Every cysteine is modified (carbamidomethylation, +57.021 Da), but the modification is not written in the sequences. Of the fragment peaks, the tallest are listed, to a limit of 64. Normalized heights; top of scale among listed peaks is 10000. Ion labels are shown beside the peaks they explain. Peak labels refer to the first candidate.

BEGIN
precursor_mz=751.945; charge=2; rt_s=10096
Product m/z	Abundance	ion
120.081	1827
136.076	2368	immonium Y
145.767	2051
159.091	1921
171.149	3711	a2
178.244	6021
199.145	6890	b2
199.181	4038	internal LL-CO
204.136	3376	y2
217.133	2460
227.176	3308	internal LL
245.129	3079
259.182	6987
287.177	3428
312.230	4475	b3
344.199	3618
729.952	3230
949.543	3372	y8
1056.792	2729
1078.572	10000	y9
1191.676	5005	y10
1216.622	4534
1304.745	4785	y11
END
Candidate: VVLLEYLNELLGK [high]
PTMs: none; Calculated monoisotopic mass: 1501.8756 Da; Bonds covered: 5 of 12; Protein: Protein CLASP-2 (cls-2, P32744); Species: Caenorhabditis elegans; Observed mass: 1501.875 Da

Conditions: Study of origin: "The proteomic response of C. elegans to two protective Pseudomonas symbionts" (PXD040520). Biological source: Caenorhabditis elegans. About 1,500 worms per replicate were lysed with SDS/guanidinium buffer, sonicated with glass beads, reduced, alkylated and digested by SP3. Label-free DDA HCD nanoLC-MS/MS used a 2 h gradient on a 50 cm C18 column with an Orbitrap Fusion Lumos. The sample: material: whole body; genotype: wild type; treatment: Escherichia coli OP50 (control); time: 12 h post L4 (young adult); medium: peptone-free medium plates. The protease used was trypsin. Fragmentation: HCD; instrument: Orbitrap Fusion Lumos.